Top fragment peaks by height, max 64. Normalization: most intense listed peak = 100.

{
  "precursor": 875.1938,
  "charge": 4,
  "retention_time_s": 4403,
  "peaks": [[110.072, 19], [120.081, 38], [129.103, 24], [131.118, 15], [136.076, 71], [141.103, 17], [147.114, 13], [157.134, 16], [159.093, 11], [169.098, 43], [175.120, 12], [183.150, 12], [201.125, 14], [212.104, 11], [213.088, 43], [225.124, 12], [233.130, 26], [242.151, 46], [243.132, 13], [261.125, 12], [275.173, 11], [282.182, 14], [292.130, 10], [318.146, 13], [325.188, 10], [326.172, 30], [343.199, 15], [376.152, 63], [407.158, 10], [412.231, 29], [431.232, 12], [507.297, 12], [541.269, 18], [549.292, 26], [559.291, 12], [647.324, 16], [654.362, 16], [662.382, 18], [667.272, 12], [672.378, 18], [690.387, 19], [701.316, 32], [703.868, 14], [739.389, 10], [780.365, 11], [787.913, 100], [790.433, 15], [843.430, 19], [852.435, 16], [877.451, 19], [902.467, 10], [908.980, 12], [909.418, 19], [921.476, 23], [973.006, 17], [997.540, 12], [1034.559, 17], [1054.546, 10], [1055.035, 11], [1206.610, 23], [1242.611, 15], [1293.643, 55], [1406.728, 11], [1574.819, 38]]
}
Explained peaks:
  147.114 y1
  275.173 y2
  412.231 y3
  549.292 y4
  662.382 y5
  790.433 y6
  921.476 y7
  1034.559 y8
  1206.610 y10
  1293.643 y11
  647.324 y11++
  1406.728 y12
  703.868 y12++
  739.389 y13++
  1574.819 y14
  787.913 y14++
  852.435 y15++
  908.980 y16++
  973.006 y18++
  1054.546 y19++
  242.151 b2
  343.199 b3
  690.387 b6
  902.467 b8
  129.103 y1-H2O
  843.430 y15-H2O++
  225.124 b2-NH3
  325.188 b3-H2O
  326.172 b3-NH3
  559.291 b5-H2O
  672.378 b6-H2O
  997.540 b9-H2O
  141.103 internal PA-CO
  169.098 internal PA
  201.125 internal SL
  213.088 internal PD
  233.130 internal PY-CO
  261.125 internal PY
  282.182 internal PAI
  292.130 internal YGA
  376.152 internal PYD
  407.158 internal DYGA
  667.272 internal PYDYGA
  701.316 internal PDLPYD
  110.072 H immonium
  120.081 F immonium
  136.076 Y immonium
Assignment: LQTFSLPDLPYDYGALEPAISGDIMQLHHQK
Match confidence: 99%
Alternatives: none
Chemical formula: C159H241N39O48S
Monoisotopic mass: 3496.7337 Da
Mass error: +3.5 ppm
Peptide ends: one end was not made by the enzyme
Order taken from the database: L1-Q2, F4-L6, P7-D8, L9-D12, G14-A15, G22-D23

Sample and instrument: The enzyme used for digestion was trypsin. Fragmentation was carried out by HCD.